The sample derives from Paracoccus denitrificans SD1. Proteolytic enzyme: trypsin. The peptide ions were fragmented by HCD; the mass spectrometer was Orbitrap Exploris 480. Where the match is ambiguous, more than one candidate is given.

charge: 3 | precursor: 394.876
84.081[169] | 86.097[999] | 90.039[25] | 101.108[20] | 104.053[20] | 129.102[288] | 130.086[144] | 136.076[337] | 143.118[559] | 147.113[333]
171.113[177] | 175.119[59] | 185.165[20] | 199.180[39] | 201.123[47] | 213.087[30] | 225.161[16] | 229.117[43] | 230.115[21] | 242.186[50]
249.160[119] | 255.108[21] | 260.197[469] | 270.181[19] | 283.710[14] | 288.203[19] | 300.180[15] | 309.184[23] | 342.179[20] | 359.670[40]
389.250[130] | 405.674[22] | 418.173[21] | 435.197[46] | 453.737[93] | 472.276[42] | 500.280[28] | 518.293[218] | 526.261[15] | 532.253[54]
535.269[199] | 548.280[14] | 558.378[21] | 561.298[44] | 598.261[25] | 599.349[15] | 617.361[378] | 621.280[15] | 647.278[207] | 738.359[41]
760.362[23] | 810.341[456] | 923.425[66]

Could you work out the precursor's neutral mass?
First m/z − 1.00728, then × 3: 1181.606 Da.

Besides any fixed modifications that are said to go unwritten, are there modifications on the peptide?
Negative.

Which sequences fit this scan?
LYDRYPDLK 0.99

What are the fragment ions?
86.097: imm(L/I)
260.197: y2
136.076: imm(Y)
147.113: y1
129.102: y1-H2O
535.269: y8++
84.081: imm(K-NH3)
130.086: y1-NH3
249.160: a2
453.737: y7++
923.425: b7
532.253: int DRYP
242.186: y2-H2O
201.123: int DL-CO
435.197: int YDR
229.117: int DL
472.276: y4
213.087: int PD
598.261: int YDRY
101.108: imm(K)
526.261: y8-H2O++
548.280: b4

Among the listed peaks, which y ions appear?
y1, y2, y4, y7 and y8.

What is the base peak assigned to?
At m/z 86.097 the ion is imm(L/I), which denotes the immonium ion of leucine or isoleucine.

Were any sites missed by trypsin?
1 missed, following R4.